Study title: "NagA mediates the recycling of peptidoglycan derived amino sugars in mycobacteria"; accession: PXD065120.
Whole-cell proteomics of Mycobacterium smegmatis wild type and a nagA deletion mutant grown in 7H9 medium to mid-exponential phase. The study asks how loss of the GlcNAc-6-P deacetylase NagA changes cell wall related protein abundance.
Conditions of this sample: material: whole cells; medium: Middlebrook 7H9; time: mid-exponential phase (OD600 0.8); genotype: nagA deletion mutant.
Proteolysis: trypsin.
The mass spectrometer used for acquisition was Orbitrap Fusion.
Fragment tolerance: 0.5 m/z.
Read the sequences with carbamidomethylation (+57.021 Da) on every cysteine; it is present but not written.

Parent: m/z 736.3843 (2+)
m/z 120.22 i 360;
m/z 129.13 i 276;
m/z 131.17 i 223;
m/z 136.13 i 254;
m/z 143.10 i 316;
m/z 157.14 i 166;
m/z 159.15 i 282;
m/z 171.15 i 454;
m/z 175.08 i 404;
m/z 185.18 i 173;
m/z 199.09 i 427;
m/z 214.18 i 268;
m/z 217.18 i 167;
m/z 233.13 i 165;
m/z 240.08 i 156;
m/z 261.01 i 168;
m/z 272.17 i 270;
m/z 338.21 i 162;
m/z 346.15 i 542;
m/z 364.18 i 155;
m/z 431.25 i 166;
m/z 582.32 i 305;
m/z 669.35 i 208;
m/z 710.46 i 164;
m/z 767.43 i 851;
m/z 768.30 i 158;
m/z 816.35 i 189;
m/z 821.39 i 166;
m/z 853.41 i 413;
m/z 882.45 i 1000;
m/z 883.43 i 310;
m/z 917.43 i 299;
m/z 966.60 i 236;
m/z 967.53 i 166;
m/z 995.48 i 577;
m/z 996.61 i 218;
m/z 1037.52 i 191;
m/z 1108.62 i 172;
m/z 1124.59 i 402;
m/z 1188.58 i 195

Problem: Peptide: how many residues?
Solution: Length: 13 residues.

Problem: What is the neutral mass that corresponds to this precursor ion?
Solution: 1470.754 Da, obtained as 2 × (m/z − 1.00728).

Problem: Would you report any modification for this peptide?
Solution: Yes, the peptide bears oxidation on M8.

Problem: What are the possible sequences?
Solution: VALSALTM[Oxidation]AEFFR, probability 99%

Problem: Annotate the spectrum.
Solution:
y1: 175.08
y5: 669.35
y6: 816.35
y7: 917.43
y10: 1188.58
b2: 171.15
y1-H2O: 157.14
a2: 143.10
imm. F: 120.22

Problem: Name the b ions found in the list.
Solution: b2.

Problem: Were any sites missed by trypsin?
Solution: None present.

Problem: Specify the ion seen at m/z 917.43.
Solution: The signal at m/z 917.43 is annotated y7: the last 7 residues (TMAEFFR), charge 1+.